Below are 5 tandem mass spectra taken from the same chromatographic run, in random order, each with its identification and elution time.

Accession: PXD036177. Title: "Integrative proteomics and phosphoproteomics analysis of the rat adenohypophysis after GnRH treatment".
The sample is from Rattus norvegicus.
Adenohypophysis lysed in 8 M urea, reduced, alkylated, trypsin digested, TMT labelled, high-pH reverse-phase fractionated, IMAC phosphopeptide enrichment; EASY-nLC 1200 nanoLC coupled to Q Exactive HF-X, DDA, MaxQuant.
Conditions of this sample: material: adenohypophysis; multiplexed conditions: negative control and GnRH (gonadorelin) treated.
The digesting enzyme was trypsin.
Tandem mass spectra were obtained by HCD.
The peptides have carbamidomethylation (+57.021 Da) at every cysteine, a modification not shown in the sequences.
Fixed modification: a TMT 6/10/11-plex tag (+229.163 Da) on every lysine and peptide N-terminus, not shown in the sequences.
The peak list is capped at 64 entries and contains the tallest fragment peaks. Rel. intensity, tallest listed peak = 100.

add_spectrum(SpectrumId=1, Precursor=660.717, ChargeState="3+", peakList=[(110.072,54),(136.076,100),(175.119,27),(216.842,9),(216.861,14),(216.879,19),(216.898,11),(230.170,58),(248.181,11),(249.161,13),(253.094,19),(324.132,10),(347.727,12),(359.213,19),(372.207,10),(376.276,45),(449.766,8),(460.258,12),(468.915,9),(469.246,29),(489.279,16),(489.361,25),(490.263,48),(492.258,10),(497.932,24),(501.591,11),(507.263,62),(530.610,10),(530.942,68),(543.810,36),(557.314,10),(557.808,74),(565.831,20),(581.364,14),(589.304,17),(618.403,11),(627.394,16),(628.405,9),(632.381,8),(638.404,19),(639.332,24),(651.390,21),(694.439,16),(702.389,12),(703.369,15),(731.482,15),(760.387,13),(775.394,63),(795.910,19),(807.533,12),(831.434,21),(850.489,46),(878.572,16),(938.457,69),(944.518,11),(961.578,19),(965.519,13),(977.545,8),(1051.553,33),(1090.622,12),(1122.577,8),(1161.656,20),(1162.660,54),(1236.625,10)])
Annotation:
- y1 +K, 376.28
- y3 +YV, 638.40
- y5 +PD, 850.49
- y6 +D, 965.52
- b3 +TIH, 581.36
- b4 +L, 694.44
- b4^2+, 347.73
- b5 +L, 807.53
- b6 +A, 878.57
- b8^2+ +HD, 565.83
- int. AHD, 324.13
- imm. H, 110.07
- imm. Y, 136.08
- tag ion, 230.17
Match: TIHLLAHDPDYVK
How sure: 99%
Recorded at 34.4 min

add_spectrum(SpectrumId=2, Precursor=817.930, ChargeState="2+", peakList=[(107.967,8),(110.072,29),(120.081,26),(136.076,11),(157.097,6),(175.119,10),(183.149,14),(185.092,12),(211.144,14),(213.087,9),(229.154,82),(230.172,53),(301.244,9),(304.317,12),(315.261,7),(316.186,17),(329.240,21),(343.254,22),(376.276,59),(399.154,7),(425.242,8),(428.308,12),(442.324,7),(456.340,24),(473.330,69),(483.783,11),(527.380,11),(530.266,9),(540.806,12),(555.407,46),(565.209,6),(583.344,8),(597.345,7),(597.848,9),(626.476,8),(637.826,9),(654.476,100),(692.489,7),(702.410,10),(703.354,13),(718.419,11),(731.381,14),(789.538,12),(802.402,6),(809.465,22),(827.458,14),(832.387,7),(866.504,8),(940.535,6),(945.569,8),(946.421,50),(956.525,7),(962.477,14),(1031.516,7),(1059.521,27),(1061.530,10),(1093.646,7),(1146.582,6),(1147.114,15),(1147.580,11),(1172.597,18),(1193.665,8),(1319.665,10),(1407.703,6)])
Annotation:
- y2 +PL, 229.15
- y3 +S, 316.19
- b6, 832.39
- b8 +NI, 1059.52
- b9 +L, 1172.60
- b10 +F, 1319.67
- y2-18, 211.14
- a8, 1031.52
- imm. F, 120.08
- tag ion, 230.17
Match: ATGEDENILFSPL
How sure: 99%
Recorded at 51.9 min

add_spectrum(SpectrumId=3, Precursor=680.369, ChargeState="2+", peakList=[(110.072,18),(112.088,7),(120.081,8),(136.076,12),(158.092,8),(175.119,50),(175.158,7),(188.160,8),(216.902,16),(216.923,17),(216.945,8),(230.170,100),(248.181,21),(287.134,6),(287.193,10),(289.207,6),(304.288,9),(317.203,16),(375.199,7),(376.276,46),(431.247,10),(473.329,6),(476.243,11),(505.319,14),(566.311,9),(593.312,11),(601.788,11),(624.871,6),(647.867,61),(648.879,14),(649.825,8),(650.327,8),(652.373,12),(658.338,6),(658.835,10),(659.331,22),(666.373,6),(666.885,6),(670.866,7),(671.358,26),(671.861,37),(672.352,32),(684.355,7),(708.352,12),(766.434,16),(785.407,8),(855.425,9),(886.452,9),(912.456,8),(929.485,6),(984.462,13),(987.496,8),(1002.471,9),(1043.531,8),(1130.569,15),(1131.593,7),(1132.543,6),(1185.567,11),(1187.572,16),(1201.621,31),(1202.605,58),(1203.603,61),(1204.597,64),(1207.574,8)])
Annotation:
- y1 +K, 376.28
- y2 +E, 505.32
- y4 +NF, 766.43
- y5 +Y, 929.49
- y6 +N, 1043.53
- b1 +S, 317.20
- b2 +N, 431.25
- b4 +YN, 708.35
- b5 +F, 855.43
- b6 +E, 984.46
- y4-17^2+, 375.20
- y5-17, 912.46
- a1, 289.21
- a3, 566.31
- precursor-18^2+, 671.36
- precursor-17^2+, 671.86
- imm. F, 120.08
- imm. Y, 136.08
- tag ion, 230.17
Match: SNYNFEK
How sure: 99%
Recorded at 26.6 min

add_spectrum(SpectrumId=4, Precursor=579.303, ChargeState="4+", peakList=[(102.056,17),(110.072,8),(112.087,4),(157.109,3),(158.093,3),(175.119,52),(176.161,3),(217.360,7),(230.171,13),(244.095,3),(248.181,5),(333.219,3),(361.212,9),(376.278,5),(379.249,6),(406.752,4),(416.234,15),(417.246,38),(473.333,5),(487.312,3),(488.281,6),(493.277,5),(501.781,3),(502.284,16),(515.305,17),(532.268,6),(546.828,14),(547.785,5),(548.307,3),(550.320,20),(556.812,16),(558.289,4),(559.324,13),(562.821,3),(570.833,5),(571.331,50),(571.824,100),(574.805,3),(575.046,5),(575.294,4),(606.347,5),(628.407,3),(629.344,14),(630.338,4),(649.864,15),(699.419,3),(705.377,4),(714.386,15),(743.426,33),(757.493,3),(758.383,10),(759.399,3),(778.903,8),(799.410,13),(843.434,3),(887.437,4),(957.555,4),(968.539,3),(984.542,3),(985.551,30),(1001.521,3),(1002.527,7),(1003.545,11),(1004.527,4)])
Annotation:
- y1 +K, 376.28
- y2 +P, 473.33
- y4 +QR, 757.49
- y4^2+, 379.25
- y5^2+ +W(diox), 488.28
- y6^2+ +H, 556.81
- y7^2+ +V, 606.35
- y8^2+ +S, 649.86
- y9^2+ +E, 714.39
- y10^2+ +E, 778.90
- y11^2+ +E, 843.43
- b2 +DA, 416.23
- b3 +V, 515.31
- b4 +N, 629.34
- b5 +E, 758.38
- b6 +E, 887.44
- y6-17^2+, 548.31
- y9-18^2+, 705.38
- a3, 487.31
- precursor-18^4+, 574.81
- precursor-17^4+, 575.05
- imm. E, 102.06
- imm. H, 110.07
- imm. R-17, 112.09
- tag ion, 230.17
- precursor-17^4+ iso1, 575.29
Match: DAVNEEESVHW(diox)QRPK
How sure: 90%
Recorded at 18.6 min

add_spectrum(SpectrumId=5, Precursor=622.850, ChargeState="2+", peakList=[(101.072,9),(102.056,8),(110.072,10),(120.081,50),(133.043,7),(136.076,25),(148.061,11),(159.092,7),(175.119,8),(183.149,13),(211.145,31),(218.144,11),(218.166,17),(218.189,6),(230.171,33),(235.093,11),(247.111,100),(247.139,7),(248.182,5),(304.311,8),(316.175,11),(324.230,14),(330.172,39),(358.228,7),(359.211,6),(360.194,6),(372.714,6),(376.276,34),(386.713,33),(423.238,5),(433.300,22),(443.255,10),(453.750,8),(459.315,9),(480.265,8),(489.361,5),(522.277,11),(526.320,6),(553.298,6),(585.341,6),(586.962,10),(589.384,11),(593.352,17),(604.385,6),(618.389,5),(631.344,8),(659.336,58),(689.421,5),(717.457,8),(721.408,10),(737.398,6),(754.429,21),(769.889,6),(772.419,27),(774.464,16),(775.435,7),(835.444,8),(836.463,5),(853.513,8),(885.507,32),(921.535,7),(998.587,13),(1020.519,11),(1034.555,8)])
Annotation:
- y2 +PM, 247.11
- y3 +L, 360.19
- b1 +E, 359.21
- b2 +Y, 522.28
- b3 +H, 659.34
- b4 +I, 772.42
- b4^2+, 386.71
- b5 +L, 885.51
- b5^2+, 443.26
- b6 +L, 998.59
- a3, 631.34
- int. LLP, 324.23
- imm. E, 102.06
- imm. H, 110.07
- imm. Y, 136.08
- tag ion, 230.17
Match: EYHILLPM
How sure: 98%
Recorded at 48.1 min